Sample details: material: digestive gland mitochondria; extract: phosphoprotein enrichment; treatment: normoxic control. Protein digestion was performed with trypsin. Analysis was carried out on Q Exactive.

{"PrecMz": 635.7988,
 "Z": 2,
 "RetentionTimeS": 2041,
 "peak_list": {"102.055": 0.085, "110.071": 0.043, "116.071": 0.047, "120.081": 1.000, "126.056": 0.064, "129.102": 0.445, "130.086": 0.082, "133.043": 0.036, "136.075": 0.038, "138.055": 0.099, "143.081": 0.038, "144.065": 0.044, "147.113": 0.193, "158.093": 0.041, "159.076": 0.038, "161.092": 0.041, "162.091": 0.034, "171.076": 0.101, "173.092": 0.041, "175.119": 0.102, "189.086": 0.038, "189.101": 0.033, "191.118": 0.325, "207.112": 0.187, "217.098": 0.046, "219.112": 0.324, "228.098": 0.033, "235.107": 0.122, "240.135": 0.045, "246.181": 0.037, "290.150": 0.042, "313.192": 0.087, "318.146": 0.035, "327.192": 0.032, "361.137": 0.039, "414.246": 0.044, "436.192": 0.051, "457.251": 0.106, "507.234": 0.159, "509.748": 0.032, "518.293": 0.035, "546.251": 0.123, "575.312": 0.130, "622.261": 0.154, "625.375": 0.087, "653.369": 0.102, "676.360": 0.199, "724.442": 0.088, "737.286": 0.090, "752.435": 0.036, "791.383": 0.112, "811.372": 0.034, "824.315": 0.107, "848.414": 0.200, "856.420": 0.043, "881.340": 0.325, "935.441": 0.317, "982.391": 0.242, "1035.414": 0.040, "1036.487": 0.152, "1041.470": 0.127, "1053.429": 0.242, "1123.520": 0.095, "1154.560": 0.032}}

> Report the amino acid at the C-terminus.
K, lysine.

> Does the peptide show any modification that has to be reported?
No, none to report.

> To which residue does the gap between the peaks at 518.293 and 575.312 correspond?
Gap: 57.019 | Match: glycine (G) | Residue mass: 57.021

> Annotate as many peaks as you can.
120.081 [F immonium]; 129.102 [y1-H2O+]; 130.086 [y1-NH3+]; 147.113 [y1+]; 207.112 [a2+]; 217.098 [b2-H2O+]; 235.107 [b2+]; 318.146 [b3-H2O+]; 361.137 [int(TSGD)]; 509.748 [y11-H2O++]; 518.293 [y5+]; 575.312 [y6+]; 676.360 [y7+]; 791.383 [y8+]; 848.414 [y9+]; 935.441 [y10+]; 1036.487 [y11+]; 1123.520 [y12+]

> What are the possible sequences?
FSTSGDTGSGNIK
ID confidence: firm

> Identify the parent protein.
DNA sliding clamp PCNA (MEDL_21763, A0A8S3RR91), residues 169 to 181.

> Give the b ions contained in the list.
b2.